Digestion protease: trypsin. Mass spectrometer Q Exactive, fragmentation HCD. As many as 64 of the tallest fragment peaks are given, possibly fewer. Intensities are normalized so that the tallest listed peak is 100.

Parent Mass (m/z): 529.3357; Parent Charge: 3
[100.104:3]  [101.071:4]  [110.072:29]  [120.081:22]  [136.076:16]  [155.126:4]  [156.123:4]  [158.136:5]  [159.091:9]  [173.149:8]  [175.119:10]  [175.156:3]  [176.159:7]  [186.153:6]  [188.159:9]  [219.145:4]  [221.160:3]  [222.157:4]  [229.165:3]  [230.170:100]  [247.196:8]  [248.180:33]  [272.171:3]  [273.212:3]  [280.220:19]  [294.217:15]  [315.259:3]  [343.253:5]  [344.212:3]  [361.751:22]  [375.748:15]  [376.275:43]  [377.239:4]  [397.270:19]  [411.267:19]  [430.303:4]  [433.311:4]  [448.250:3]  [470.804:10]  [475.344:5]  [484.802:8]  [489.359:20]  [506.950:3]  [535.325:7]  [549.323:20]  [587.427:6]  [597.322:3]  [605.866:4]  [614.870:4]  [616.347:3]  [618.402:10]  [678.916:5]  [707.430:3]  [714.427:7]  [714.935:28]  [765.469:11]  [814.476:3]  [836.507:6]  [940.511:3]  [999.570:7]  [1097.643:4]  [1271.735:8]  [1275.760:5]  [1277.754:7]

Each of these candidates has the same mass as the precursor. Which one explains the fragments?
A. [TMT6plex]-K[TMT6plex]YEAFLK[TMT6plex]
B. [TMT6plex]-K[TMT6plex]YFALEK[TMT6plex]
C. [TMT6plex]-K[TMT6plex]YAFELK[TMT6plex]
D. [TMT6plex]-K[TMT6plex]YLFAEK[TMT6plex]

[TMT6plex]-K[TMT6plex]YAFELK[TMT6plex], choice C.

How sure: 99%
Assignments: 376.275 -> y1 +K[TMT6plex], 489.359 -> y2 +L, 618.402 -> y3 +E, 765.469 -> y4 +F, 836.507 -> y5 +A, 999.570 -> y6 +Y, 587.427 -> b1 +[TMT6plex]-K[TMT6plex], 294.217 -> b1++, 375.748 -> b2++ +Y, 411.267 -> b3++ +A, 484.802 -> b4++ +F, 1097.643 -> b5 +E, 549.323 -> b5++, 605.866 -> b6++ +L, 120.081 -> Imm-F, 136.076 -> Imm-Y, 230.170 -> cleaved tag